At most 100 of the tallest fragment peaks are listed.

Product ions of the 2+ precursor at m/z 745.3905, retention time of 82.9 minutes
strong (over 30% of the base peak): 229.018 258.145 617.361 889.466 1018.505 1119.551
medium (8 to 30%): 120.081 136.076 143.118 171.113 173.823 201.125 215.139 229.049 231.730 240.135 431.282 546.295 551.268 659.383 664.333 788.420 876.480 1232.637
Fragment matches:
546.30  y4
659.38  y5 +L
788.42  y6 +E
889.47  y7 +T
1018.51  y8 +E
1119.55  y9 +T
1232.64  y10 +L
171.11  b2 +GL
258.15  b3 +S
551.27  y9-H2O++
240.14  b3-H2O
143.12  a2
201.13  int LS
215.14  int LT
Peptide matches:
#1 GLSLTETELEELR	firm
PTMs: none
Theoretical neutral mass: 1488.7672 Da
Mass error: -0.5 ppm
Share of listed intensity explained: 64%
Cleavages seen: 8 of 12
Residues whose order the peaks leave open: G1-L2, E10-R13

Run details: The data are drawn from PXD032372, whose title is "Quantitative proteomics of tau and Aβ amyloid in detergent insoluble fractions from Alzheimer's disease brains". Derived from Homo sapiens. Sample details: material: frontal cortex; clinical group: Alzheimer's disease. Cleaved with trypsin. Run on Orbitrap Eclipse, fragmented with HCD.